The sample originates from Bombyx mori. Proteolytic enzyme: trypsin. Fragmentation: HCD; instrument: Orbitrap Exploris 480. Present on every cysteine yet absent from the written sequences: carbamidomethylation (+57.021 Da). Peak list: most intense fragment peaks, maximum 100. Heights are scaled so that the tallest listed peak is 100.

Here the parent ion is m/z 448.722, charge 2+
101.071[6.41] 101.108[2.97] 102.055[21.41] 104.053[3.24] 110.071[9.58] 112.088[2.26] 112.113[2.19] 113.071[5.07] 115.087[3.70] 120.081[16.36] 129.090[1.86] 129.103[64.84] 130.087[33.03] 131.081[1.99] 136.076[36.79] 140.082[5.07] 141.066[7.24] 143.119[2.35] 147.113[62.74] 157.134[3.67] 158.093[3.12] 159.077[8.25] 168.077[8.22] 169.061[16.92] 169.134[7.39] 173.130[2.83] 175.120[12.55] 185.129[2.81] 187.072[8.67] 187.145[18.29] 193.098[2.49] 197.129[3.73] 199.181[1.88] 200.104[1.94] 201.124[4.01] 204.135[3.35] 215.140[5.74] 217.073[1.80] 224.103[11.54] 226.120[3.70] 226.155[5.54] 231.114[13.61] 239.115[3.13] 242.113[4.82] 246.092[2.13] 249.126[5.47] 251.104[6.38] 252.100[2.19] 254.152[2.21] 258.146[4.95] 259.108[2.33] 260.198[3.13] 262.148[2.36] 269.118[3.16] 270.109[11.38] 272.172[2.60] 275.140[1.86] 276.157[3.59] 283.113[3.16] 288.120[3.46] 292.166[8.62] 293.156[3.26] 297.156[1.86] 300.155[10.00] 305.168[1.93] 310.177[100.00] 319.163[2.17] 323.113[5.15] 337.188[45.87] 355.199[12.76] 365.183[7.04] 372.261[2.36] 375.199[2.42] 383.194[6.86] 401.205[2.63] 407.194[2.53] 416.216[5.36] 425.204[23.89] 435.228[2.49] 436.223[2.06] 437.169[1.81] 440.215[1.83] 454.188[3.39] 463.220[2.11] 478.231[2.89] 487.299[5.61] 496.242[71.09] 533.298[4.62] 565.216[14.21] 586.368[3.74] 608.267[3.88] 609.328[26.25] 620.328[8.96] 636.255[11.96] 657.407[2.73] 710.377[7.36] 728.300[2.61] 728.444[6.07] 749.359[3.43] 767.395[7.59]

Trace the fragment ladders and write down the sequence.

Neutral precursor mass: 895.429 Da, from m/z 448.722 at charge 2+.

Take water plus a proton (19.018) as the start and read the y series from the C-terminus:
y1 147.113: +128.095 = K
y2 310.177: +163.064 = Y
y3 425.204: +115.027 = D
y4 496.242: +71.038 = A
y5 609.328: +113.086 = L/I
y6 710.377: +101.049 = T
y7 767.395: +57.018 = G
Mass difference, last y ion to MH+: 129.04 = E

b ions: N-terminus first, starting mass one proton (1.007):
b? 187.072: +186.065 = tentatively W, or A + D, or E + G, order unknown
b? 288.120: +101.048 = T
b? 401.205: +113.085 = L/I

The peptide that matches is EGTLADYK, with a calculated mass of 895.429 Da. These steps cannot tell L from I.

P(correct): 0.99
Annotation:
310.18 → y2
496.24 → y4
129.10 → y1-H2O
147.11 → y1
136.08 → imm(Y)
130.09 → y1-NH3
609.33 → y5
425.20 → y3
102.06 → a1
187.15 → internal TL-CO
169.06 → b2-H2O
270.11 → b3-H2O
300.16 → internal LAD
187.07 → b2
292.17 → y2-H2O
159.08 → a2
767.40 → y7
710.38 → y6
383.19 → b4-H2O
215.14 → internal TL
197.13 → internal TL-H2O
157.13 → internal LA-CO
288.12 → b3
101.11 → imm(K)
478.23 → y4-H2O
185.13 → internal LA
401.21 → b4
407.19 → y3-H2O
375.20 → y7-H2O++
463.22 → internal LADY
305.17 → y5++
440.22 → parent-NH3++